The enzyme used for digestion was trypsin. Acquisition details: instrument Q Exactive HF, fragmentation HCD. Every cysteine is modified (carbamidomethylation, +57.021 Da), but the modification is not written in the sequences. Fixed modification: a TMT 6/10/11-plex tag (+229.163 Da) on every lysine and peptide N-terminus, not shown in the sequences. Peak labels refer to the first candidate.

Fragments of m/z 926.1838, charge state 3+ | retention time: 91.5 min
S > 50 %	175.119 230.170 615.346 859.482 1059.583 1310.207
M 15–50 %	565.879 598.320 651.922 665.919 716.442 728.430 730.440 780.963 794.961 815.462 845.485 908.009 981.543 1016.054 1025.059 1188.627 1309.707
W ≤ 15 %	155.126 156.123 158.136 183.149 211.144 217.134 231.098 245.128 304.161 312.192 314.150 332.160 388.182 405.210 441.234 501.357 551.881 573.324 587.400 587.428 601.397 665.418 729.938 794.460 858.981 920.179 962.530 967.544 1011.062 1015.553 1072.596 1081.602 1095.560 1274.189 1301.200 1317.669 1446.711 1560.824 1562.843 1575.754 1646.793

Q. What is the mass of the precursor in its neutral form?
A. In daltons, 2775.530, from (m/z − 1.00728) × 3.

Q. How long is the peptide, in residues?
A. 18 residues.

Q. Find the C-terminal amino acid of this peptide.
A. Arginine [R].

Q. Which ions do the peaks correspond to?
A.
m/z 175.119: y1
m/z 304.161: y2
m/z 405.210: y3
m/z 615.346: y5
m/z 728.430: y6
m/z 815.462: y7
m/z 962.530: y8
m/z 1059.583: y9
m/z 1188.627: y10
m/z 1317.669: y11
m/z 1446.711: y12
m/z 1575.754: y13
m/z 1646.793: y14
m/z 1095.560: y17^2
m/z 587.428: b1
m/z 501.357: b3^2
m/z 565.879: b4^2
m/z 601.397: b5^2
m/z 665.919: b6^2
m/z 730.440: b7^2
m/z 794.961: b8^2
m/z 859.482: b9^2
m/z 908.009: b10^2
m/z 981.543: b11^2
m/z 1025.059: b12^2
m/z 1081.602: b13^2
m/z 388.182: y3-NH3
m/z 598.320: y5-NH3
m/z 1016.054: b12-H2O^2
m/z 1072.596: b13-H2O^2
m/z 920.179: precursor-H2O^3
m/z 183.149: LP-CO internal
m/z 211.144: LP internal
m/z 217.134: PF-CO internal
m/z 231.098: TE internal
m/z 245.128: PF internal
m/z 312.192: PLT internal
m/z 314.150: PFS-H2O internal
m/z 332.160: PFS internal
m/z 441.234: PLTE internal
m/z 230.170: cleaved tag

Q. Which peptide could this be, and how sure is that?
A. KKGEAEEEEPFSLPLTER
ID confidence: confident, 99%